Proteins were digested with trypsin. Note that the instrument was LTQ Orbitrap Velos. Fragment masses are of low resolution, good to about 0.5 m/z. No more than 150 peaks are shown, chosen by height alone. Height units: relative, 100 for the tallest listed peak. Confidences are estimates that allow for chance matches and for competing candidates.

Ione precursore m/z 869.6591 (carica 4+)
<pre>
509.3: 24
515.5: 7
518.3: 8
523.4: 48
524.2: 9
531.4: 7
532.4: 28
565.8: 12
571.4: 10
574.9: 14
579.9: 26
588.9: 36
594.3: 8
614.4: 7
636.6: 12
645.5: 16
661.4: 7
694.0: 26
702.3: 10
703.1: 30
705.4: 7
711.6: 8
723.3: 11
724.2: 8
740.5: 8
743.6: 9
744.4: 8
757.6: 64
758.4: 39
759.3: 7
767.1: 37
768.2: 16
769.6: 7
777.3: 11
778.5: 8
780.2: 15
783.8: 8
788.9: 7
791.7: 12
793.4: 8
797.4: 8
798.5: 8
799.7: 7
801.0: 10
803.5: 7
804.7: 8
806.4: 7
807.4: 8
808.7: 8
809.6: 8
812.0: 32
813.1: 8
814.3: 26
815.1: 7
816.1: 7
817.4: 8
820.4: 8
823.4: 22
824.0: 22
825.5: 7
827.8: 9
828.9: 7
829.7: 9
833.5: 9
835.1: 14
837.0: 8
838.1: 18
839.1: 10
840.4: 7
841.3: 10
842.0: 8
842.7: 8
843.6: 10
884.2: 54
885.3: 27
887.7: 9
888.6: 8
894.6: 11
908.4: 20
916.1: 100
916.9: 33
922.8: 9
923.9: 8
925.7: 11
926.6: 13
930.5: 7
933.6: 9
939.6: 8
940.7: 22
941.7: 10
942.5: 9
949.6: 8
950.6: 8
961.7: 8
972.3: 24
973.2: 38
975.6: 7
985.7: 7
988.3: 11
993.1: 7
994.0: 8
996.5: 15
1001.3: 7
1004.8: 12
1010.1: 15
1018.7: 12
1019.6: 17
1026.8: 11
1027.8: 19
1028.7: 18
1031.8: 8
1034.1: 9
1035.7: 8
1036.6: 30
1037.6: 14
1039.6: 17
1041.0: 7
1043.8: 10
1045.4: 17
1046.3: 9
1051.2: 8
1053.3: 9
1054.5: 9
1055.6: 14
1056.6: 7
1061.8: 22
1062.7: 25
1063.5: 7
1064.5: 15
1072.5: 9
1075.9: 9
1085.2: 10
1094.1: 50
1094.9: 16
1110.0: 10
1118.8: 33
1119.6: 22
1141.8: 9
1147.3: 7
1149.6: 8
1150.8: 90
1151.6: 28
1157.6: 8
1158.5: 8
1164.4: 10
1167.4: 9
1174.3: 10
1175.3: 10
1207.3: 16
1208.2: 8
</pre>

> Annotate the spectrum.
531.4,y4
757.6,y6 +PE
1055.6,y9 +GLK
916.1,y15++
1036.6,y17++ +QI
1094.1,y18++ +D
1150.8,y19++ +I
1207.3,y20++ +I
798.5,b7
588.9,b10++ +QHI
767.1,b13++ +IDQ
823.4,b14++ +I
925.7,b16++ +GM(ox)
758.4,y6 isotope
1056.6,y9 isotope

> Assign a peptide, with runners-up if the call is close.
EGSSHNWQHIIDQIGM(ox)FC(cam)YTGLKPEQVER
How sure: confident

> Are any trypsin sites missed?
Missed cleavages: none.

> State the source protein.
Aspartate aminotransferase, mitochondrial (GOT2, P12344), residues 365 to 393.

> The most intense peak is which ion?
The ion at m/z 916.1 is y15++, corresponding to the last 15 residues (GMFCYTGLKPEQVER), charge 2+.

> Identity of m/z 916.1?
The identity of the m/z 916.1 peak is y15++: the last 15 residues (GMFCYTGLKPEQVER), charge 2+.